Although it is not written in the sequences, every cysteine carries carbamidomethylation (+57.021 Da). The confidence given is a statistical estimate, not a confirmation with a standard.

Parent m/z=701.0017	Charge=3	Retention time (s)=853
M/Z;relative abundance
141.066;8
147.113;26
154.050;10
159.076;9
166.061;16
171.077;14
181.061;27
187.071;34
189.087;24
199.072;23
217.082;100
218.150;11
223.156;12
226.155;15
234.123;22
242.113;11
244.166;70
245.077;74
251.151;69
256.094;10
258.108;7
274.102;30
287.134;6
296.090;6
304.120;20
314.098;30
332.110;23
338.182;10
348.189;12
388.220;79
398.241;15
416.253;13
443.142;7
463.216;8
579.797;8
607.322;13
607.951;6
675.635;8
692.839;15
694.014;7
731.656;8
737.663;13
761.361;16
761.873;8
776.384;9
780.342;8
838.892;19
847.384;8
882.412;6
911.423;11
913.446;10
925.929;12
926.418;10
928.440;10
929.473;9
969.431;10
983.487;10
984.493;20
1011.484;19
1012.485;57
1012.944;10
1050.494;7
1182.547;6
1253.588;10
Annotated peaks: 147.113 is y1 | 223.156 is a2 | 251.151 is b2 | 338.182 is b3 | 348.189 is y4 | 463.216 is y5 | 776.384 is y8 | 838.892 is y16++ | 882.412 is y17++ | 913.446 is y9 | 925.929 is y18++ | 969.431 is b19-NH3++ | 1050.494 is y10
Best match: LHSSPQMAAQHHVVDDGSGK
Est. probability: 90%
Modifications: none | Chemical formula: C87H137N29O30S | Precursor mass error: +1.2 ppm | Matched intensity: 17% | Bonds covered: 9 of 19 | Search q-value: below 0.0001 | Protein match: Scinderin (SCIN, Q28046) | Observed mass: 2099.983 Da

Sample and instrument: Source organism: Bos taurus. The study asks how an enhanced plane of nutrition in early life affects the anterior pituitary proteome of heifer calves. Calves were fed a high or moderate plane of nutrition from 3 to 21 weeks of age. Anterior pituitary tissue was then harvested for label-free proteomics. Sample details: material: anterior pituitary; time: 21 weeks of age. Proteolysis: trypsin. Peptides were fragmented with HCD and the spectra were recorded on Q Exactive HF.